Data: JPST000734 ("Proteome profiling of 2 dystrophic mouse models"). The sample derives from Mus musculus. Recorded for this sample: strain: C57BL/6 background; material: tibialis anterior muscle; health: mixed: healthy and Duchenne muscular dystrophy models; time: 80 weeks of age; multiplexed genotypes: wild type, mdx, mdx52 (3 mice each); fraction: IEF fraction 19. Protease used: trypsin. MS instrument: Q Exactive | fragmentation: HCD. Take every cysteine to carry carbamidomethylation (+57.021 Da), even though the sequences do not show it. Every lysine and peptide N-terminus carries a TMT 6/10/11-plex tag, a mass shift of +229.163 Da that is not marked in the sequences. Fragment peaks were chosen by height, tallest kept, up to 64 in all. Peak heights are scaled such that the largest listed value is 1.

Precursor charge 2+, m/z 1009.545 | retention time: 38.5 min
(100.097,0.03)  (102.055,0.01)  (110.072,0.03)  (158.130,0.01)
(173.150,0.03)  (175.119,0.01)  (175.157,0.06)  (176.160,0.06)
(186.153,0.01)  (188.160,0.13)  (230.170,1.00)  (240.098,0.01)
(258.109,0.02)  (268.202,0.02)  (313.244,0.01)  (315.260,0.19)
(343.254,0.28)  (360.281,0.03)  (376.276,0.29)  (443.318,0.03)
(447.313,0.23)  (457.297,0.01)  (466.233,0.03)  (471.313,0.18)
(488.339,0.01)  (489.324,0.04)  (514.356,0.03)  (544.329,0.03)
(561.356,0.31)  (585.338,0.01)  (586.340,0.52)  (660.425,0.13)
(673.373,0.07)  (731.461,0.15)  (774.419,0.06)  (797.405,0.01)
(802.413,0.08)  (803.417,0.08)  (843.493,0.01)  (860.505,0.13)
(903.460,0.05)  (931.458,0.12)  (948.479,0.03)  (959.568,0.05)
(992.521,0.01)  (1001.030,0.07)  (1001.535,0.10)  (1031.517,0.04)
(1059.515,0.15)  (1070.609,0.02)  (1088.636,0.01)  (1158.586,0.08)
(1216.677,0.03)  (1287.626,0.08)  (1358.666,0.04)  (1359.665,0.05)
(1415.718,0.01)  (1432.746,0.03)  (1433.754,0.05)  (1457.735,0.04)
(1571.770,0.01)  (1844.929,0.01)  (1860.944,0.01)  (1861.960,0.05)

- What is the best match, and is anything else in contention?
  LQDSEEQVEAVNAK
How sure: very high
Close rivals: -

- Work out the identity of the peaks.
  Imm-E 102.055
whole tag 230.170
int(EQ-H2O) 240.098
int(EQ) 258.109
a1 315.260
b1 343.254
y1 376.276
a2 443.318
y2 447.313
b2 471.313
y3 561.356
b3 586.340
y4 660.425
b4 673.373
y5 731.461
a5 774.419
b5 802.413
b5 M+1 803.417
y6 860.505
a6 903.460
b6 931.458
y7 959.568
precursor-NH3++ 1001.030
precursor-NH3++ M+1 1001.535
a7 1031.517
b7 1059.515
y8-NH3 1070.609
b8 1158.586
y9 1216.677
b9 1287.626
b10 1358.666
b10 M+1 1359.665
y11-NH3 1415.718
y11 1432.746
y11 M+1 1433.754
b11 1457.735
b12 1571.770